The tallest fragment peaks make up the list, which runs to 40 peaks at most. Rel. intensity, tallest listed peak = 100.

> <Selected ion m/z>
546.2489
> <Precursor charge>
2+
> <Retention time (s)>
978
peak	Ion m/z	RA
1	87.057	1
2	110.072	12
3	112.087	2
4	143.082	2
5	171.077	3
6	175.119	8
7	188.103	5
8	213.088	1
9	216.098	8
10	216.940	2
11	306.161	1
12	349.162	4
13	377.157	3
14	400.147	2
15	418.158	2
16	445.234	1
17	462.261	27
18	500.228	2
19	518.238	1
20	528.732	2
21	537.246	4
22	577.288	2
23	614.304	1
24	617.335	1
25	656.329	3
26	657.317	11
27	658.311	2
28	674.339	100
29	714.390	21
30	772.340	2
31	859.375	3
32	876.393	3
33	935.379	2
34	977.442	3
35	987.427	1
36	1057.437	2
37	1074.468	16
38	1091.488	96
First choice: NTSDPDMRR
How sure: 0.99
Alternative assignments: none in contention
Modifications: none
Elemental formula: C41H70N16O17S
Error: +0.6 ppm
Share of listed intensity explained: 79%
Precursor neutral mass: 1090.483 Da
Peak annotations: 175.119 y_1, 462.261 y_3, 577.288 y_4, 674.339 y_5, 876.393 y_7, 977.442 y_8, 216.098 b_2, 418.158 b_4, 445.234 y_3-NH3, 656.329 y_5-H2O, 657.317 y_5-NH3, 772.340 y_6-NH3, 859.375 y_7-NH3, 400.147 b_4-H2O, 87.057 a_1, 188.103 a_2, 537.246 prec-H2O²⁺, 1091.488 prec, 213.088 DP internal, 500.228 PDMR internal, 112.087 imm(R-NH3)

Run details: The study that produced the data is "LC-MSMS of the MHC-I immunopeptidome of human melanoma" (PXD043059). Organism(s): Homo sapiens. The sample: extract: MHC class I immunoprecipitated peptides. No digest: the peptides were measured without adding a protease. Instrument = orbitrap.